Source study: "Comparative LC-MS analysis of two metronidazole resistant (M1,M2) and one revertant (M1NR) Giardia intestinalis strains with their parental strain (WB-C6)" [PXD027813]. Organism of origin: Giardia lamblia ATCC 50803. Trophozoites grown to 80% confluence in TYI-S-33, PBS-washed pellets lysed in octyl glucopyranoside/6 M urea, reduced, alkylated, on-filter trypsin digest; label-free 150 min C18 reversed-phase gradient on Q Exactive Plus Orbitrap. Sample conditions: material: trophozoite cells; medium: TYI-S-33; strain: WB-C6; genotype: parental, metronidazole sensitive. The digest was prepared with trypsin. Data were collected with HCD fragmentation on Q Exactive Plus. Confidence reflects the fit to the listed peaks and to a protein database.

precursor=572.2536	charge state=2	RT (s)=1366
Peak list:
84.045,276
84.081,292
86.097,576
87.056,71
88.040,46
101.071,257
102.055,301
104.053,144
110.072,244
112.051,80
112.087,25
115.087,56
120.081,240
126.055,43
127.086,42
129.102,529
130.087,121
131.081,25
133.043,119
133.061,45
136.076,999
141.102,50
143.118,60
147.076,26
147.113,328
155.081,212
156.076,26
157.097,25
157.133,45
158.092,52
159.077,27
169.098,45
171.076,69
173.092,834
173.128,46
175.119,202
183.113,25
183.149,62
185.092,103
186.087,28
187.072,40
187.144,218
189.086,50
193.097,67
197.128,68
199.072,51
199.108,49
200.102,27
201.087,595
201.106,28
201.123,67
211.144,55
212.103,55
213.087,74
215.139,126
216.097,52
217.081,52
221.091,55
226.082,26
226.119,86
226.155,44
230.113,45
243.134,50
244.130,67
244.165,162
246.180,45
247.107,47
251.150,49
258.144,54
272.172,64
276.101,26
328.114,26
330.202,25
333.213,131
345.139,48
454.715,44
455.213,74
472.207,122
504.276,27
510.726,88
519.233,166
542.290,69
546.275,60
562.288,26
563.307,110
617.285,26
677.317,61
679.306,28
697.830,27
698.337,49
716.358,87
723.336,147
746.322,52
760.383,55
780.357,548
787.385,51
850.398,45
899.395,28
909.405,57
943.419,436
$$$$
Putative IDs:
- AEYGC(+57.02)TESVK [99%]
Modifications: carbamidomethylation on C5
Calculated mass: 1142.4914 Da
Precursor error: +1.1 ppm
Protein: Ankyrin repeat protein 1 (GL50803_0014859, A8B5K6)
Residues whose order the peaks leave open: A1-E2, T6-E7
Identified fragments:
m/z 136.08: immonium Y
m/z 173.09: a2
m/z 201.09: b2
m/z 780.36: y7
m/z 129.10: y1-H2O
m/z 943.42: y8
m/z 147.11: y1
m/z 102.06: immonium E
m/z 84.08: immonium K-NH3
m/z 84.05: immonium E-H2O
m/z 723.34: y6
m/z 333.21: y3
m/z 472.21: y8(2+)
m/z 130.09: y1-NH3
m/z 133.04: immonium C(cam)
m/z 563.31: y5
m/z 546.28: y5-NH3
m/z 246.18: y2